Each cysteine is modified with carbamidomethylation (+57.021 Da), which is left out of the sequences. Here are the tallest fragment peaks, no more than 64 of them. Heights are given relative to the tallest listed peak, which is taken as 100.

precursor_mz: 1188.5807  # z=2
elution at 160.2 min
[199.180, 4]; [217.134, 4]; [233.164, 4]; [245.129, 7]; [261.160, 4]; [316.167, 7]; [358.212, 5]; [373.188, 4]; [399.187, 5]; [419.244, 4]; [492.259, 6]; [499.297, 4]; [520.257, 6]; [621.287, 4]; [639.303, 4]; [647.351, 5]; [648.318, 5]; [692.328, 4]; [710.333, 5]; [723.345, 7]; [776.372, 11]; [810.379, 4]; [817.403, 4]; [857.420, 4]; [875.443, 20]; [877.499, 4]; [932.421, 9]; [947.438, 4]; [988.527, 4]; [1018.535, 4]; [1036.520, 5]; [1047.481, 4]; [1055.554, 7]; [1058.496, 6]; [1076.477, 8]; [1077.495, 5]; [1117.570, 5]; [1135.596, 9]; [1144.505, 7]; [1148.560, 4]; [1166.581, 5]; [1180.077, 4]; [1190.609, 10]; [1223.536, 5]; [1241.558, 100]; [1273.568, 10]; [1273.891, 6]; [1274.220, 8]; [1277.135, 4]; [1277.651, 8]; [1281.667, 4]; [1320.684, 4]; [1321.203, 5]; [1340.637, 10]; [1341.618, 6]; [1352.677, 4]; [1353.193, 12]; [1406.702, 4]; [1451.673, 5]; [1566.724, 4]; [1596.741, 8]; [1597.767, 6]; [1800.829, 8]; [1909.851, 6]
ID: LFPAFGFGAQVPPDWQVSHEF
Match confidence: 0.90
Modifications: none | Mass error: +3.9 ppm | Intensity explained: 50% | Cleavages seen: 8 of 20 | Protein: Copine-1 (CPNE1, Q99829) | Precursor neutral mass: 2375.147 Da | Order not fixed by the main ion series: L1-F2, A4-F5, G6-F7, G8-Q10, P13-D14, W15-F21
Fragment ions:
[199.180, 4] (n/a); [217.134, 4] (internal FP-CO); [233.164, 4] (a2); [245.129, 7] (internal FP); [261.160, 4] (b2); [316.167, 7] (internal FPA); [358.212, 5] (b3); [373.188, 4] (internal PAFG); [399.187, 5] (n/a); [419.244, 4] (n/a); [492.259, 6] (n/a); [499.297, 4] (n/a); [520.257, 6] (internal PAFGF); [621.287, 4] (y10^2+); [639.303, 4] (n/a); [647.351, 5] (n/a); [648.318, 5] (n/a); [692.328, 4] (n/a); [710.333, 5] (n/a); [723.345, 7] (internal PPDWQV); [776.372, 11] (n/a); [810.379, 4] (n/a); [817.403, 4] (n/a); [857.420, 4] (n/a); [875.443, 20] (n/a); [877.499, 4] (n/a); [932.421, 9] (y7); [947.438, 4] (n/a); [988.527, 4] (n/a); [1018.535, 4] (n/a); [1036.520, 5] (b10); [1047.481, 4] (n/a); [1055.554, 7] (n/a); [1058.496, 6] (y19^2+); [1076.477, 8] (n/a); [1077.495, 5] (n/a); [1117.570, 5] (b11-H2O); [1135.596, 9] (b11); [1144.505, 7] (y9); [1148.560, 4] (n/a); [1166.581, 5] (n/a); [1180.077, 4] (precursor-NH3^2+); [1190.609, 10] (n/a); [1223.536, 5] (y10-H2O); [1241.558, 100] (y10); [1273.568, 10] (n/a); [1273.891, 6] (n/a); [1274.220, 8] (n/a); [1277.135, 4] (n/a); [1277.651, 8] (n/a); [1281.667, 4] (n/a); [1320.684, 4] (n/a); [1321.203, 5] (n/a); [1340.637, 10] (y11); [1341.618, 6] (n/a); [1352.677, 4] (n/a); [1353.193, 12] (n/a); [1406.702, 4] (n/a); [1451.673, 5] (y12-NH3); [1566.724, 4] (n/a); [1596.741, 8] (y14); [1597.767, 6] (n/a); [1800.829, 8] (y16); [1909.851, 6] (n/a)

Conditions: The specimen is from Homo sapiens. Sample conditions: run type: fraction series; material: cell lysate tryptic digest; method: 2D SCX-RP UHPLC-MS/MS, long gradients; fraction: SCX 50 mM salt step. Which fragmentation method? HCD.